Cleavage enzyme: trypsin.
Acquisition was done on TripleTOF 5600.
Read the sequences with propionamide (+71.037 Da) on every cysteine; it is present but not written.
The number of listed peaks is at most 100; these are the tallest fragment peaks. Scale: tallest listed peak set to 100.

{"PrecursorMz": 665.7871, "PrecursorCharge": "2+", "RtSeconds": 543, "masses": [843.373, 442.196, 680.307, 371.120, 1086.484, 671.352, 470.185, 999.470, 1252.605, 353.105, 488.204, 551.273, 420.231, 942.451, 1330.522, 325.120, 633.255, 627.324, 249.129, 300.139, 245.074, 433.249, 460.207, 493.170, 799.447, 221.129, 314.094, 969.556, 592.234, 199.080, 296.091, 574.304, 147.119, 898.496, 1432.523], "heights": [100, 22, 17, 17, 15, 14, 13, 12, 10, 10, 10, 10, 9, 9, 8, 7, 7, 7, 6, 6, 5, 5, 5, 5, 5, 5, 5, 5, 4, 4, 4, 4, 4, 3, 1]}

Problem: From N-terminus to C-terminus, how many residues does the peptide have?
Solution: Residue count: 11.

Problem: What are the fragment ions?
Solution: y3 = 420.231, y4 = 551.273, y5 = 680.307, y6 = 843.373, y7 = 942.451, y8 = 999.470, y9 = 1086.484, b2 = 245.074, b5 = 488.204, b3-H2O = 314.094, b4-H2O = 371.120, b5-H2O = 470.185, b6-H2O = 633.255, a5 = 460.207

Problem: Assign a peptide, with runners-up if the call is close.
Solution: EDSGVYEMCVK - 99%

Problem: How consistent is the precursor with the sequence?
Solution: Calculation gives m/z 665.7863, hence an error of +1.2 ppm.

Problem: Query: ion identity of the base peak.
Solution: The m/z 843.373 peak is y6, meaning the last 6 residues (YEMCVK), charge 1+.

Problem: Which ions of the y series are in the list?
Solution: y3, y4, y5, y6, y7, y8 and y9.